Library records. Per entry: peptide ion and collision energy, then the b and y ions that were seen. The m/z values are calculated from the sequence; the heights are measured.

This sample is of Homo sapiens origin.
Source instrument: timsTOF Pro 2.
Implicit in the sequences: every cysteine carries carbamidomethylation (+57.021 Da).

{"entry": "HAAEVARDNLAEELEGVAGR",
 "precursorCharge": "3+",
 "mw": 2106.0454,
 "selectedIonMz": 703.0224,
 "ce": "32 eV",
 "peak_mz": [280.140, 303.178, 368.198, 402.246, 409.183, 425.712, 459.267, 539.275, 574.794, 588.310, 639.315, 701.394, 703.837, 760.379, 800.408, 824.900, 830.437, 849.942, 850.417, 914.463, 949.982, 959.479, 985.500, 1030.516, 1077.544, 1143.600, 1257.643, 1277.623, 1372.670, 1406.666],
 "abundance": [27, 11, 21, 14, 28, 58, 40, 59, 23, 58, 65, 11, 94, 57, 35, 26, 54, 61, 21, 23, 100, 45, 88, 23, 13, 54, 11, 33, 55, 13],
 "ion": ["b3", "y3", "b7^2", "y4", "b4", "b8^2", "y5", "b10^2", "b11^2", "y6", "b12^2", "y7", "b13^2", "b14^2", "y15^2", "b15^2", "y8", "y16^2", "b8", "y17^2", "y18^2", "y9", "y19^2", "y10", "b10", "y11", "y12", "b12", "y13", "b13"]}

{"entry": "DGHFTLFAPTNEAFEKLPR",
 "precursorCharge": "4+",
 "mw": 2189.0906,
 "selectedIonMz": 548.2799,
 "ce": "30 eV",
 "peak_mz": [272.172, 310.115, 321.700, 385.256, 430.753, 457.183, 513.351, 552.296, 558.231, 602.820, 642.393, 651.346, 671.315, 686.865, 789.462, 818.383, 860.499, 959.970, 989.541, 1103.584],
 "abundance": [11, 24, 48, 61, 40, 22, 56, 100, 23, 34, 70, 78, 14, 43, 23, 50, 30, 33, 11, 27],
 "ion": ["y2", "b3", "y5^2", "y3", "y7^2", "b4", "y4", "y9^2", "b5", "y10^2", "y5", "y11^2", "b6", "y12^2", "y6", "b7", "y7", "b17^2", "y8", "y9"]}

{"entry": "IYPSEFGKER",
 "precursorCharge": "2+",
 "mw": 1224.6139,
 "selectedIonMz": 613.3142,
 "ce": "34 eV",
 "peak_mz": [304.162, 489.278, 636.346, 765.389, 852.421, 949.474],
 "abundance": [7, 18, 100, 8, 50, 34],
 "ion": ["y2", "y4", "y5", "y6", "y7", "y8"]}

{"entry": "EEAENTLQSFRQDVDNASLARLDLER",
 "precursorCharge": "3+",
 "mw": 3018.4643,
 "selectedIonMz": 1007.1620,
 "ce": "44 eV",
 "peak_mz": [417.246, 532.273, 536.809, 629.349, 736.397, 1009.524, 1143.648, 1188.065, 1302.120, 1423.184, 1433.666, 1548.693, 1647.761],
 "abundance": [42, 51, 58, 76, 53, 96, 55, 100, 47, 49, 20, 49, 22],
 "ion": ["y3", "y4", "y9^2", "y11^2", "y13^2", "y17^2", "y10", "b21^2", "b23^2", "b25^2", "b12", "b13", "b14"]}

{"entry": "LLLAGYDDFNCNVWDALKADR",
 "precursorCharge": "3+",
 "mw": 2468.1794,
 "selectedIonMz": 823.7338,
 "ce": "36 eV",
 "peak_mz": [227.175, 290.146, 337.203, 340.259, 361.183, 411.297, 468.318, 487.756, 489.278, 537.291, 594.312, 602.362, 631.381, 673.399, 674.327, 731.349, 746.408, 788.426, 804.883, 862.396, 919.910, 974.505, 1001.442, 1008.504, 1029.952, 1065.471, 1073.574, 1122.013, 1122.547, 1187.617, 1347.647, 1396.620, 1461.690],
 "abundance": [54, 12, 27, 63, 29, 29, 7, 15, 40, 21, 11, 11, 28, 32, 15, 51, 6, 8, 37, 22, 31, 29, 14, 13, 47, 100, 34, 40, 31, 7, 12, 21, 12],
 "ion": ["b2", "y2", "y6^2", "b3", "y3", "b4", "b5", "y8^2", "y4", "y9^2", "y10^2", "y5", "b6", "y6", "y11^2", "y12^2", "b7", "y7", "y13^2", "y14^2", "y15^2", "y8", "y16^2", "b9", "y17^2", "y18^2", "y9", "y19^2", "b10", "y10", "y11", "b12", "y12"]}

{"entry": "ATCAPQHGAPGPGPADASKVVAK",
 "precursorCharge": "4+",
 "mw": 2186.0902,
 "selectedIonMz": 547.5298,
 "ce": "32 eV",
 "peak_mz": [521.798, 544.382, 647.362, 985.481, 985.568, 1042.589],
 "abundance": [100, 46, 77, 21, 23, 52],
 "ion": ["y11^2", "y5", "y14^2", "b21^2", "y10", "y11"]}

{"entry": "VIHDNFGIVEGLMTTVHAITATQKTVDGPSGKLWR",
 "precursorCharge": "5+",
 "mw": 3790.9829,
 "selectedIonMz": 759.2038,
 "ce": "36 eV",
 "peak_mz": [290.148, 350.219, 392.193, 422.245, 448.735, 450.756, 465.246, 474.282, 498.269, 579.289, 608.328, 659.399, 672.375, 713.363, 726.357, 736.404, 783.378, 786.928, 843.484, 896.462, 900.505, 929.513, 965.031, 995.531, 1015.532, 1024.535, 1033.561, 1083.095, 1114.600, 1133.619, 1181.595, 1215.648, 1249.663, 1294.679, 1306.205, 1334.716, 1526.767],
 "abundance": [55, 14, 30, 41, 48, 27, 32, 86, 84, 42, 41, 33, 18, 67, 69, 15, 29, 52, 36, 100, 51, 42, 75, 47, 48, 64, 86, 77, 88, 15, 29, 45, 62, 18, 27, 56, 49],
 "ion": ["b5^2", "b3", "b7^2", "y7^2", "b8^2", "y8^2", "b4", "y3", "b9^2", "b5", "y11^2", "y5", "y12^2", "b13^2", "b6", "y13^2", "b7", "y14^2", "y7", "b8", "y8", "y17^2", "y18^2", "b9", "y9", "b19^2", "y19^2", "y20^2", "y10", "y21^2", "b11", "y11", "y23^2", "b12", "y24^2", "y25^2", "b14"]}

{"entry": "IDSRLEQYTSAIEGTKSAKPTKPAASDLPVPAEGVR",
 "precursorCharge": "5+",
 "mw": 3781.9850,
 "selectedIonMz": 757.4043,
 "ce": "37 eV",
 "peak_mz": [274.187, 314.674, 460.251, 503.254, 531.289, 585.336, 628.341, 641.344, 714.378, 727.410, 753.875, 753.917, 824.462, 842.437, 896.957, 937.547, 940.473, 1040.039, 1060.097, 1106.548, 1139.605, 1203.653, 1377.701, 1378.733],
 "abundance": [6, 3, 4, 13, 15, 20, 100, 7, 3, 16, 14, 9, 12, 17, 16, 3, 20, 13, 19, 7, 13, 9, 4, 3],
 "ion": ["y2", "y6^2", "y4", "b8^2", "y5", "b5", "y6", "y13^2", "b6", "y7", "b13^2", "y15^2", "y8", "b7", "b16^2", "y9", "b17^2", "b19^2", "y21^2", "b9", "y11", "y24^2", "b12", "y14"]}

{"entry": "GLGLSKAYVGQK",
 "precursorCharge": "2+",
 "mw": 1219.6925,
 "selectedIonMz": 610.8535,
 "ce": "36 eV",
 "peak_mz": [228.134, 275.171, 332.193, 341.218, 428.250, 431.261, 594.325, 627.382, 665.362, 790.446, 793.457, 880.489, 889.514, 946.536, 993.573, 1050.594, 1074.594],
 "abundance": [69, 31, 100, 15, 17, 49, 31, 40, 36, 47, 13, 59, 33, 19, 32, 65, 51],
 "ion": ["b3", "y2", "y3", "b4", "b5", "y4", "y5", "b7", "y6", "b8", "y7", "y8", "b9", "b10", "y9", "y10", "b11"]}

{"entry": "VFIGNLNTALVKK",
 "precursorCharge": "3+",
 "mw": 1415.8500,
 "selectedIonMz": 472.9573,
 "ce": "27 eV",
 "peak_mz": [244.184, 247.144, 275.208, 374.276, 487.360, 500.811, 529.322, 531.293, 558.397, 585.864, 659.398, 659.445, 773.488, 886.572, 1000.615, 1057.636],
 "abundance": [21, 57, 39, 56, 39, 33, 37, 17, 18, 100, 19, 20, 45, 8, 8, 9],
 "ion": ["y4^2", "b2", "y2", "y3", "y4", "y9^2", "y10^2", "b5", "y5", "y11^2", "y12^2", "y6", "y7", "y8", "y9", "y10"]}

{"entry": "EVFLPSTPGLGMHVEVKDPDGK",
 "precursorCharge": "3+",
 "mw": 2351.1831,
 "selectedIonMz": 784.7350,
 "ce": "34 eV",
 "peak_mz": [376.187, 416.214, 659.336, 789.901, 932.467, 986.515, 1578.794],
 "abundance": [100, 44, 50, 11, 31, 26, 27],
 "ion": ["b3", "y4", "y6", "y15^2", "y18^2", "y9", "y15"]}

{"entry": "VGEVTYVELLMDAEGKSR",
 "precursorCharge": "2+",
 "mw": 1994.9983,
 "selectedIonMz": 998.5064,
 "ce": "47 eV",
 "peak_mz": [262.151, 286.140, 385.208, 390.246, 447.267, 486.256, 576.310, 647.347, 649.319, 748.388, 762.374, 877.430, 893.415, 990.514, 1006.499, 1103.598, 1119.583, 1248.625, 1347.694, 1349.666, 1510.757, 1611.805],
 "abundance": [36, 53, 51, 14, 29, 30, 38, 79, 15, 18, 73, 73, 86, 96, 100, 69, 52, 66, 15, 34, 33, 51],
 "ion": ["y2", "b3", "b4", "y3", "y4", "b5", "y5", "y6", "b6", "b7", "y7", "b8", "y8", "b9", "y9", "b10", "y10", "y11", "y12", "b12", "y13", "y14"]}